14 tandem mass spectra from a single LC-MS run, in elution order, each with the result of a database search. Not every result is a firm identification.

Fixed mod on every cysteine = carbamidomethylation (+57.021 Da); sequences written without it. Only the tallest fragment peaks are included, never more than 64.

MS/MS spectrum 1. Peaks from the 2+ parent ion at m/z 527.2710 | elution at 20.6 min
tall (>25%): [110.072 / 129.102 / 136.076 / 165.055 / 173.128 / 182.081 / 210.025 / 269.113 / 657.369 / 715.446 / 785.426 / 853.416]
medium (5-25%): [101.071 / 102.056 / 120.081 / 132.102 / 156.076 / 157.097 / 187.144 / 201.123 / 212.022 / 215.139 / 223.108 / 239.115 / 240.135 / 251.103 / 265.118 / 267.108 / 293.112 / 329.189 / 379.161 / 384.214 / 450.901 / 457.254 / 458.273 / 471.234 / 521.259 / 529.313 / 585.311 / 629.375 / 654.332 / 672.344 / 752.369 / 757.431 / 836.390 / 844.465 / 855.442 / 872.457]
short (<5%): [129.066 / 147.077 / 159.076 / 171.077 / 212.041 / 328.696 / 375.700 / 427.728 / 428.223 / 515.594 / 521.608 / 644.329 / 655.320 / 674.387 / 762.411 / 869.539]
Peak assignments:
* 101.071 = imm. Q
* 136.076 = imm. Y
* 173.128 = a2
* 182.081 = y1
* 187.144 = internal-LT-CO
* 201.123 = b2
* 215.139 = internal-LT
* 251.103 = y2-H2O
* 269.113 = y2
* 329.189 = b6++
* 379.161 = y3-H2O
* 384.214 = b7-H2O++
* 427.728 = b8-H2O++
* 428.223 = b8-NH3++
* 457.254 = internal-TRAQ
* 458.273 = b4
* 529.313 = b5
* 629.375 = a6
* 657.369 = b6
* 752.369 = y6
* 757.431 = a7
* 785.426 = b7
* 836.390 = y7-NH3
* 844.465 = a8
* 853.416 = y7
* 872.457 = b8
First choice: SLTRAQQSY
Confidence in the match: secure, 99%
Other candidates: none in contention
Backbone bonds with an ion: 7 of 8 | Source protein: Ubiquitin-conjugating enzyme E2 Q1 (UBE2Q1, Q7Z7E8) | Protein positions: 394-402 | Stretches of unproven order: S1-L2

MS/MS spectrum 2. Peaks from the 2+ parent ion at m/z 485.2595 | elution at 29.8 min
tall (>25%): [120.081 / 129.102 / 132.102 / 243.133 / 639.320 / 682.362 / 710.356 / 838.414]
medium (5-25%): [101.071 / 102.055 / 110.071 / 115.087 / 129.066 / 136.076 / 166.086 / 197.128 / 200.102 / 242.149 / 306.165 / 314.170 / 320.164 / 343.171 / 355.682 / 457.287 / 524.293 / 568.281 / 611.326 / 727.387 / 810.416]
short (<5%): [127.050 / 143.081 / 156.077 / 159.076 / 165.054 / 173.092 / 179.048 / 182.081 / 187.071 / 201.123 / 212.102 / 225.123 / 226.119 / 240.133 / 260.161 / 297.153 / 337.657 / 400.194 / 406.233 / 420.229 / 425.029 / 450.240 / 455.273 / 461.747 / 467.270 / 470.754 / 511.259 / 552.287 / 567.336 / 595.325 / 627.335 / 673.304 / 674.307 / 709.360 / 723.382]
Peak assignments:
* 101.071 = imm. Q
* 115.087 = internal-AA-CO
* 129.066 = internal-AG
* 132.102 = y1
* 143.081 = internal-AA
* 159.076 = a2
* 187.071 = b2
* 200.102 = internal-AQ
* 226.119 = internal-PAG
* 242.149 = y2-H2O
* 243.133 = y2-NH3
* 260.161 = y2
* 297.153 = internal-PAGA
* 314.170 = y3-NH3
* 320.164 = b7++
* 343.171 = b3
* 355.682 = b8++
* 511.259 = b5
* 568.281 = b6
* 611.326 = a7
* 639.320 = b7
* 682.362 = a8
* 710.356 = b8
* 810.416 = a9
* 838.414 = b9
First choice: DARPAGAAQL
Confidence in the match: secure, 99%
Other candidates: none in contention
Backbone bonds with an ion: 7 of 9 | Source protein: AP-3 complex subunit beta-2 (AP3B2, Q13367) | Protein positions: 1050-1059 | Stretches of unproven order: D1-A2, P4-A5

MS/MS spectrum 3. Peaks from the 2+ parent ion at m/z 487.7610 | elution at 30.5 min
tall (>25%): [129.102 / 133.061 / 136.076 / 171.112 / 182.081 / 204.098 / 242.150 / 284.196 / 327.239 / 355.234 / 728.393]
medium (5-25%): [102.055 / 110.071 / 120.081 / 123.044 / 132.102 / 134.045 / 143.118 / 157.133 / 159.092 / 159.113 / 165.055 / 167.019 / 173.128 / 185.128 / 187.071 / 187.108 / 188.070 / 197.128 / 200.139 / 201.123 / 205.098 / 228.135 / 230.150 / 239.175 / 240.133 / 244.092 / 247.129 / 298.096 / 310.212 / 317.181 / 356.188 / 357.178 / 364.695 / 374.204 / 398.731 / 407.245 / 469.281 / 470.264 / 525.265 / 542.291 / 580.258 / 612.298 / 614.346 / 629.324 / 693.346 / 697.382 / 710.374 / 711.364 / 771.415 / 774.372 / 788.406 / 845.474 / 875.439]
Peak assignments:
* 102.055 = imm. E
* 134.045 = y1
* 159.113 = a2
* 187.108 = b2
* 247.129 = y2
* 356.188 = b7-NH3++
* 364.695 = b7++
* 614.346 = b6
* 710.374 = b7-H2O
* 711.364 = b7-NH3
* 728.393 = b7
* 788.406 = y7
* 875.439 = y8
First choice: VSKGLENID
Confidence in the match: probable, 90%
Other candidates: none in contention
Backbone bonds with an ion: 5 of 8 | Source protein: NADH dehydrogenase [ubiquinone] 1 alpha subcomplex subunit 1 (NDUFA1, O15239) | Protein positions: 62-70 | Stretches of unproven order: K3-E6

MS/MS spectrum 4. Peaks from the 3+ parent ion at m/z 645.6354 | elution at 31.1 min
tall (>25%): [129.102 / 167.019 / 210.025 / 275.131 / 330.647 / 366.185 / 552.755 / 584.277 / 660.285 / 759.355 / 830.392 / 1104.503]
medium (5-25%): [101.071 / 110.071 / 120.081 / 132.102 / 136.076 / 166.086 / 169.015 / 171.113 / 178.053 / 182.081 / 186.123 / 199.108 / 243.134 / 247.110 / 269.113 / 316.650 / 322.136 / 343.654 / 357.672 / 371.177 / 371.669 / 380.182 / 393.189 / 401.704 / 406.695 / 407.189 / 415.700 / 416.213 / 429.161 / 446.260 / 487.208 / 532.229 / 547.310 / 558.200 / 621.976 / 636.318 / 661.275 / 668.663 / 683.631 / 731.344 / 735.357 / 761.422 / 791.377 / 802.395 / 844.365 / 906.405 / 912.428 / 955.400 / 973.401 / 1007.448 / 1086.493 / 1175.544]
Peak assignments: no ion series assigned
First choice: no confident match

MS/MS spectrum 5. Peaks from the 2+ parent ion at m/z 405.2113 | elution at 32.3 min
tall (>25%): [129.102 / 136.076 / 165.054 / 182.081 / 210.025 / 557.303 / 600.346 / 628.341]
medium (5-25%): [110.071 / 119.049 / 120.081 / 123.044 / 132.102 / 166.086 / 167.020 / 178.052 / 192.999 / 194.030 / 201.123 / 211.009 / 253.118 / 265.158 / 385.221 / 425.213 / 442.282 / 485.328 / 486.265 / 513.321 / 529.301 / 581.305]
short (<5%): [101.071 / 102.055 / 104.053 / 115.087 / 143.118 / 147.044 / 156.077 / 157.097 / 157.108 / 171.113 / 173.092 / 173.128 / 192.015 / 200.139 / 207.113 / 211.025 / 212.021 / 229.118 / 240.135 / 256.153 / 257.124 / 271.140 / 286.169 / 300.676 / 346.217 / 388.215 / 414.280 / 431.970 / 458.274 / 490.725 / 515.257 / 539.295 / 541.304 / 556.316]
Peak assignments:
* 136.076 = imm. Y
* 173.092 = internal-TA
* 182.081 = y1
* 201.123 = a2
* 229.118 = b2
* 253.118 = y2
* 385.221 = b3
* 458.274 = a4
* 486.265 = b4
* 539.295 = b5-H2O
* 557.303 = b5
* 581.305 = y5
* 600.346 = a6
* 628.341 = b6
First choice: DLRTAAY
Confidence in the match: probable, 90%
Other candidates: none in contention
Backbone bonds with an ion: 5 of 6 | Stretches of unproven order: D1-L2

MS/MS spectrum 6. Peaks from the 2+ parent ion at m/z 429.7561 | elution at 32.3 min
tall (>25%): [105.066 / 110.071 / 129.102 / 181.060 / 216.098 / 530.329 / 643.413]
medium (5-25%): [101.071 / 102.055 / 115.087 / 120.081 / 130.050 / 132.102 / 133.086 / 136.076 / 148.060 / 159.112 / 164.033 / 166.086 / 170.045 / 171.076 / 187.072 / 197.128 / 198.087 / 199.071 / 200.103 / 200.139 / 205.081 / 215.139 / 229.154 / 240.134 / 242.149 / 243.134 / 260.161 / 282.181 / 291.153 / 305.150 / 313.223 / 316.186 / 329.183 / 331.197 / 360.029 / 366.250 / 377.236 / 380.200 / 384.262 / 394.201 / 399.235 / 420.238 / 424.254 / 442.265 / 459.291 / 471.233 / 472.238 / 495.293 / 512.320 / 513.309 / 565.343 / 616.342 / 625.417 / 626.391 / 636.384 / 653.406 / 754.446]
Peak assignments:
* 101.071 = imm. Q
* 132.102 = y1
* 198.087 = b2-H2O
* 199.071 = b2-NH3
* 216.098 = b2
* 242.149 = y2-H2O
* 243.134 = y2-NH3
* 260.161 = y2
* 313.223 = internal-LAK
* 329.183 = b3
* 331.197 = y3
* 384.262 = internal-LAKA
* 399.235 = internal-AKAQ
* 442.265 = y4-NH3
* 459.291 = y4
* 530.329 = y5
* 626.391 = y6-NH3
* 643.413 = y6
* 754.446 = y7-NH3
First choice: SQLAKAQL
Confidence in the match: secure, 99%
Other candidates: none in contention
Backbone bonds with an ion: 6 of 7 | Source protein: Clathrin heavy chain 1 (CLTC, Q00610) | Protein positions: 1109-1116 | Stretches of unproven order: S1-Q2

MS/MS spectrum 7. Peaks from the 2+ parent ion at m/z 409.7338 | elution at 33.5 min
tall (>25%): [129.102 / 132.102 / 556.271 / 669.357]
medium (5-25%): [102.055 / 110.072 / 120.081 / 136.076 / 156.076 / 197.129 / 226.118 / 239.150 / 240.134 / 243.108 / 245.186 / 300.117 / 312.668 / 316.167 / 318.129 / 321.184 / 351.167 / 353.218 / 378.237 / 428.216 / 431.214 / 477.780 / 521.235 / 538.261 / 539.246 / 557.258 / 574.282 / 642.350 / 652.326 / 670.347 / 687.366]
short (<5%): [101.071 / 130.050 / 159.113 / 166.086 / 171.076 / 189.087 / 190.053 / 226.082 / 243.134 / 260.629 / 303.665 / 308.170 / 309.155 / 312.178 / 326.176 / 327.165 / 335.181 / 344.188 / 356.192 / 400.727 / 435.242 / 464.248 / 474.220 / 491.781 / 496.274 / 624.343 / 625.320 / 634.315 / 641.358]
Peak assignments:
* 101.071 = a1
* 102.055 = imm. E
* 132.102 = y1
* 171.076 = internal-ST-H2O
* 189.087 = internal-ST
* 239.150 = b2-H2O
* 240.134 = b2-NH3
* 243.134 = internal-EL
* 245.186 = y2
* 300.117 = internal-STE-H2O
* 318.129 = internal-STE
* 327.165 = b3-NH3
* 335.181 = b6-H2O++
* 400.727 = precursor-H2O++
* 428.216 = b4-NH3
* 431.214 = internal-STEL
* 556.271 = b5-H2O
* 557.258 = b5-NH3
* 574.282 = b5
* 669.357 = b6-H2O
* 687.366 = b6
First choice: QKSTELL
Confidence in the match: favoured, 70%
Other candidates: none in contention

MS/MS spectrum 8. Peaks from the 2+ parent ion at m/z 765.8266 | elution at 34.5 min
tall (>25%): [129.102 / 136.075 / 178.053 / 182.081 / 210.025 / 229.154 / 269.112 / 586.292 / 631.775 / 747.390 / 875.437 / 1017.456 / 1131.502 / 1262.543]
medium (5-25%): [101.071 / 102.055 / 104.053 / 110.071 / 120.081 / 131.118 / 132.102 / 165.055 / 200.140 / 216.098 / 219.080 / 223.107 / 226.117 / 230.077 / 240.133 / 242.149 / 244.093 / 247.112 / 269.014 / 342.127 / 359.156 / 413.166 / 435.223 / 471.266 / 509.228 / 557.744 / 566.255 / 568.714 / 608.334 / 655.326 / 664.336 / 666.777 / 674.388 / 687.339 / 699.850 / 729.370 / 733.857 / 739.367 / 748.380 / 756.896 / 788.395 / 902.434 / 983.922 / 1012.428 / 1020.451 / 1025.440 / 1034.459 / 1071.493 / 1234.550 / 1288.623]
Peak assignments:
* 104.053 = imm. M
* 136.075 = imm. Y
* 182.081 = y1
* 269.112 = y2
* 471.266 = b4
* 509.228 = b9++
* 557.744 = b10-NH3++
* 566.255 = b10++
* 586.292 = b5
* 631.775 = b11++
* 666.777 = b12-NH3++
* 687.339 = b6
* 788.395 = b7
* 902.434 = b8
* 1017.456 = b9
* 1131.502 = b10
* 1234.550 = a11
* 1262.543 = b11
First choice: SRINDTTNDNMSY
Confidence in the match: secure, 99%
Other candidates: none in contention
Backbone bonds with an ion: 9 of 12 | Source protein: Kinesin-like protein KIF1A (KIF1A, Q12756) | Protein positions: 128-140 | Stretches of unproven order: S1-N4

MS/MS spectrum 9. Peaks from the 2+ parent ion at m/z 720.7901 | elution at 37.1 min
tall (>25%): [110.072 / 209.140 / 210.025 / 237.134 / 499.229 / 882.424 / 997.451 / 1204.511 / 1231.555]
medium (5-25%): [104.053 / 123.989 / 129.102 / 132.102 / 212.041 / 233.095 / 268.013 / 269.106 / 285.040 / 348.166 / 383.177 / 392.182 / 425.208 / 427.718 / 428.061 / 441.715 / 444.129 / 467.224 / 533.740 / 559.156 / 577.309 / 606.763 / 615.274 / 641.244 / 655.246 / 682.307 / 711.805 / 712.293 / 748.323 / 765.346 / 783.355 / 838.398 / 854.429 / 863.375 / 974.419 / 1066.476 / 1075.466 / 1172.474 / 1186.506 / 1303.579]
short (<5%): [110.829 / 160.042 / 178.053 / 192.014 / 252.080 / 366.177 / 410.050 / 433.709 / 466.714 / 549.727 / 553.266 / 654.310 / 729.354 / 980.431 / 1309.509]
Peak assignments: no ion series assigned
First choice: none found

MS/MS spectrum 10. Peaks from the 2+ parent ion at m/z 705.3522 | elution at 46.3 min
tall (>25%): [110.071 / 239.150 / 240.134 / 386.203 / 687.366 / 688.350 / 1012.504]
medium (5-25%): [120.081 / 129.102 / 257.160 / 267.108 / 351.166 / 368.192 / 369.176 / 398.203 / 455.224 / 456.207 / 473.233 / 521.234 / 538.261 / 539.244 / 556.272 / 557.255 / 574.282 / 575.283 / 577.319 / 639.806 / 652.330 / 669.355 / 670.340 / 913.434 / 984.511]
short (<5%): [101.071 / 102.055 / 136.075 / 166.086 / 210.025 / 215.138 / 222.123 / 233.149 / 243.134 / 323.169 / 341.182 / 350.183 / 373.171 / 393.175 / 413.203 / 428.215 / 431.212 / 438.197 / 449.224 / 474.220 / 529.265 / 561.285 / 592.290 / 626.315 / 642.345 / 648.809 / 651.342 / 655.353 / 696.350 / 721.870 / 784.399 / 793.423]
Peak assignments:
* 102.055 = imm. E
* 110.071 = imm. H
* 243.134 = y2-H2O
* 369.176 = y6-H2O++
* 398.203 = y3
* 561.285 = y10-H2O++
* 575.283 = b10++
* 626.315 = y5
* 639.806 = b11++
* 655.353 = b6
* 696.350 = precursor-H2O++
* 784.399 = b7
* 913.434 = b8
* 984.511 = a9
* 1012.504 = b9
First choice: RNVEGVEEVHEL
Confidence in the match: probable, 90%
Other candidates: none in contention
Backbone bonds with an ion: 6 of 11 | Source protein: Proton-coupled zinc antiporter SLC30A1 (SLC30A1, Q9Y6M5) | Protein positions: 361-372 | Stretches of unproven order: R1-V6

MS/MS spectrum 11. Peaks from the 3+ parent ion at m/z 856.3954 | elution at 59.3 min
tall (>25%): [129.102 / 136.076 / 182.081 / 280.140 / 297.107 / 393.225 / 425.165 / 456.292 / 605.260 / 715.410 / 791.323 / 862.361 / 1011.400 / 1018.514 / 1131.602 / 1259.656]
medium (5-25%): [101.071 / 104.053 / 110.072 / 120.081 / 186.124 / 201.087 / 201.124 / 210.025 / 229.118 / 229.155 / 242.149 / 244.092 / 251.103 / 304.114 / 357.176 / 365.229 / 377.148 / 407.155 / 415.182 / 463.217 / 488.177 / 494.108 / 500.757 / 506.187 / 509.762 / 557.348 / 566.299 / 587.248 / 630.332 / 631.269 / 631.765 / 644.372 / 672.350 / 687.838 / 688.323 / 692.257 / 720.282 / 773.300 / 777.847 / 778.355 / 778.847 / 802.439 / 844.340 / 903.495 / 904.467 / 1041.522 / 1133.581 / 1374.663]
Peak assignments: no ion series assigned
First choice: no reliable match

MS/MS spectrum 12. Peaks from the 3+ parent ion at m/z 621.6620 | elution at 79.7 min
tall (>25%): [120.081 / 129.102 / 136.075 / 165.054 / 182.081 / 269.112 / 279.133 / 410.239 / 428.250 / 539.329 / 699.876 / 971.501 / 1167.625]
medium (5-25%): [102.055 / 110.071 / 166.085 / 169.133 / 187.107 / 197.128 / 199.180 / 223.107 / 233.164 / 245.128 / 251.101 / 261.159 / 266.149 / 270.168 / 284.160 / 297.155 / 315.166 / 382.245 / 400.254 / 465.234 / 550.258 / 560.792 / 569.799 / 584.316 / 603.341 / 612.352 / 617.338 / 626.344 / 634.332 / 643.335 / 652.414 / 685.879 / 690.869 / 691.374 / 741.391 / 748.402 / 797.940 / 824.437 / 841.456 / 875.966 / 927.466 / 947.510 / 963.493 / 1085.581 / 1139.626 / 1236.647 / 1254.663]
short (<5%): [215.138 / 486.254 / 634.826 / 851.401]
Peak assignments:
* 102.055 = a1
* 120.081 = imm. F
* 136.075 = imm. Y
* 169.133 = internal-PV-CO
* 182.081 = y1
* 187.107 = internal-VS
* 197.128 = internal-PV
* 233.164 = internal-IF-CO
* 245.128 = internal-FP
* 251.101 = y2-H2O
* 261.159 = internal-IF
* 266.149 = internal-PVS-H2O
* 269.112 = y2
* 284.160 = internal-PVS
* 297.155 = b3-H2O
* 315.166 = b3
* 400.254 = a4
* 410.239 = b4-H2O
* 428.250 = b4
* 465.234 = y4
* 560.792 = b11-H2O++
* 569.799 = b11++
* 617.338 = b12-H2O++
* 626.344 = b12++
* 690.869 = b13-H2O++
* 691.374 = b13-H2O++ iso1
* 699.876 = b13++
* 748.402 = b14++
* 797.940 = b15++
* 841.456 = b16++
First choice: EGKIPGTNRQGIFPVSY
Confidence in the match: secure, 99%
Other candidates: none in contention
Backbone bonds with an ion: 8 of 16 | Source protein: Sorbin and SH3 domain-containing protein 2 (SORBS2, O94875) | Protein positions: 977-993 | Stretches of unproven order: E1-K3, P5-G11

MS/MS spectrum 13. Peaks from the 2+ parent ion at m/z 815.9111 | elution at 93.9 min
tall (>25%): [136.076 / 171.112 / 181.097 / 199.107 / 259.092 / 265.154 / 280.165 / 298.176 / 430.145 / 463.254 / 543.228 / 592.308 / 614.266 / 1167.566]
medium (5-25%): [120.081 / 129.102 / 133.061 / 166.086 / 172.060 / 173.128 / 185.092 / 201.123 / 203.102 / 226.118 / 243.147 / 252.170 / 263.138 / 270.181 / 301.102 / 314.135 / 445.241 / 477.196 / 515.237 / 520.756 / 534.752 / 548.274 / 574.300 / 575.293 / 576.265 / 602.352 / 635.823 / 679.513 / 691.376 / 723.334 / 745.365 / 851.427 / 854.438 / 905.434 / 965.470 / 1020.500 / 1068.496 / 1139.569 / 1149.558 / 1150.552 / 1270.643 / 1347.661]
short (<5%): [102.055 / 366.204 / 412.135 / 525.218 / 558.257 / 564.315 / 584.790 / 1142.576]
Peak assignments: no ion series assigned
First choice: unassigned

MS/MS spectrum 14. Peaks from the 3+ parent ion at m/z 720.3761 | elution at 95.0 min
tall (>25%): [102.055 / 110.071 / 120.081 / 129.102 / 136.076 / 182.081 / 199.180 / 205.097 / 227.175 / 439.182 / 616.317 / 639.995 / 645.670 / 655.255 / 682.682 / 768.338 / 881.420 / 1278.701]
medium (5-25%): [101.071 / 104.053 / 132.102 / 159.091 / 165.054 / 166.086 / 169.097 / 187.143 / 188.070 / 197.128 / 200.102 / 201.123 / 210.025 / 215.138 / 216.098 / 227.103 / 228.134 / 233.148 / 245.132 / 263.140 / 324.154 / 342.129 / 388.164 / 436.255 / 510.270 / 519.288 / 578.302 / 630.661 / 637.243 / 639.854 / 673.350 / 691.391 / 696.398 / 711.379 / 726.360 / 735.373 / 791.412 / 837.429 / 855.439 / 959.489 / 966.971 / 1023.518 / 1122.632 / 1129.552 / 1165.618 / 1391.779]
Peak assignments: no ion series assigned
First choice: none found

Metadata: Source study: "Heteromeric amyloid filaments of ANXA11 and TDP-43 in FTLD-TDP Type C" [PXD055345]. Sample species: Homo sapiens. Sample conditions: material: prefrontal cortex, sarkosyl-insoluble filament extract; clinical group: FTLD-TDP type C; extract: sarkosyl-insoluble, chymotrypsin digest; fraction: 1. For digestion, chymotrypsin was used. Note that the data were acquired on Q Exactive Plus with HCD fragmentation.